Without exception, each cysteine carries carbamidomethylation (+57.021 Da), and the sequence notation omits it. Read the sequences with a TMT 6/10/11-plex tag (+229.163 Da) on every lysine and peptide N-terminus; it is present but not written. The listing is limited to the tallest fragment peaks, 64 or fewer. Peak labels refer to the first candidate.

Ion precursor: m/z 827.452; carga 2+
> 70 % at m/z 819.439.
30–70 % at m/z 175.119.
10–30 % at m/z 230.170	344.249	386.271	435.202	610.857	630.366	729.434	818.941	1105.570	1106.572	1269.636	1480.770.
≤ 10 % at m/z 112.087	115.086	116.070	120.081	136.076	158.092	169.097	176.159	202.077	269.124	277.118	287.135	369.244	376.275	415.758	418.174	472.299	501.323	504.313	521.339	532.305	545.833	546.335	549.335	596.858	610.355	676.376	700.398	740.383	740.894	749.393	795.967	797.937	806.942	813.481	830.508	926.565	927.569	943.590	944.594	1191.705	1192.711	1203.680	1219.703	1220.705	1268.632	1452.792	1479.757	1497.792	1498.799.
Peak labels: y1 (175.119); y3 (435.202); y9 (1105.570); y10 (1268.632); b1 (386.271); b2 (549.335); b5 (830.508); b5++ (415.758); b6 (943.590); b6++ (472.299); b7++ (545.833); b8 (1219.703); b8++ (610.355); y1-NH3 (158.092); y2-NH3 (287.135); y3-NH3 (418.174); b2-NH3 (532.305); b4-NH3 (700.398); b5-NH3 (813.481); b6-NH3 (926.565); a2 (521.339); a8 (1191.705); precursor-NH3++ (818.941); imm R-NH3 (112.087); imm F (120.081); imm Y (136.076); intact tag (230.170); b6-NH3 M+1 (927.569); b6 M+1 (944.594)
Potential peptides: {"RYPAIIFEMER": "99%"}
Modified residues: only the fixed ones
Chemical formula: C73[13C]4H121N18[15N]O19S
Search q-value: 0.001
Neutral mass: 1652.889 Da

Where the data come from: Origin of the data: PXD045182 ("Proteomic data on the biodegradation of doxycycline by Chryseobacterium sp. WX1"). Sample organism: Chryseobacterium sp. P567. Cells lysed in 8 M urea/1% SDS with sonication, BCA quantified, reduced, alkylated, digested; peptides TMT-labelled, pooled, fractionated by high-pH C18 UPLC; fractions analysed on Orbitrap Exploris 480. Recorded for this sample: strain: WX1; material: cells; time: 24 h; medium: doxycycline degradation medium. Peptides were generated by digestion with trypsin. Setup: Orbitrap Exploris 480, HCD.